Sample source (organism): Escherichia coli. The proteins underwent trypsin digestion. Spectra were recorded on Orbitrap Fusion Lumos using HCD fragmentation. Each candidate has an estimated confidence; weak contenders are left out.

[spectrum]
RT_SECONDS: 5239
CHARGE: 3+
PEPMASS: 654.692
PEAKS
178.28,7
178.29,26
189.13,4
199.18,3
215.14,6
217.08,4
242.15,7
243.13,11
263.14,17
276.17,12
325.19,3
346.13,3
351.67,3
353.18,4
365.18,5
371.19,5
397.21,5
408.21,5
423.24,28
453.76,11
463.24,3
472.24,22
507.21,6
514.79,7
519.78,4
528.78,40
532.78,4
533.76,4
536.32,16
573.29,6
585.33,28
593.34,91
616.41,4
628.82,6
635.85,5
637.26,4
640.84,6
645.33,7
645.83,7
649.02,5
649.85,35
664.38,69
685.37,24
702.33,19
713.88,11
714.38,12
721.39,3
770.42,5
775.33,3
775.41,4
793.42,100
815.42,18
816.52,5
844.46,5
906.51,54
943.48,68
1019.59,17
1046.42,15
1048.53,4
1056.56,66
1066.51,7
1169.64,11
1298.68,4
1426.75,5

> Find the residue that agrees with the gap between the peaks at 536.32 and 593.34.
Spacing 57.02 -> glycine (G), residue mass 57.02.

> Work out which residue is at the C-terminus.
Arginine (R)

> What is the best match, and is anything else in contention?
KDLSEELQILEAGLFSR(me) 0.90

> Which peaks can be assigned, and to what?
189.13 → y1
215.14 → EL-CO internal
217.08 → SE internal
242.15 → LQ internal
243.13 → EL internal
276.17 → y2
346.13 → SEE internal
351.67 → b6 2+
353.18 → ELQ-H2O internal
371.19 → ELQ internal
397.21 → y7 2+
408.21 → b7 2+
423.24 → y3
453.76 → y8 2+
463.24 → b8-H2O 2+
472.24 → b8 2+
519.78 → b9-H2O 2+
528.78 → b9 2+
536.32 → y4
573.29 → b5
585.33 → b10 2+
593.34 → y5
640.84 → b11-H2O 2+
649.02 → prec-NH3 3+
649.85 → b11 2+
664.38 → y6
685.37 → b12 2+
702.33 → b6
713.88 → b13 2+
714.38 → b13 2+ isotope
770.42 → b14 2+
775.41 → y7-H2O
793.42 → y7
815.42 → b7
906.51 → y8
943.48 → b8
1019.59 → y9
1056.56 → b9
1169.64 → b10
1298.68 → b11
1426.75 → b13

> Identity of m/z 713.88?
What appears at m/z 713.88 is b13 2+, namely the first 13 residues (KDLSEELQILEAG), charge 2+.

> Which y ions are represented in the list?
y1, y2, y3, y4, y5, y6, y7, y8 and y9.

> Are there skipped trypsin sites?
1, C-terminal to K1.

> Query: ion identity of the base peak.
The peak at m/z 793.42 is assigned to y7, which represents the last 7 residues (EAGLFSR), charge 1+.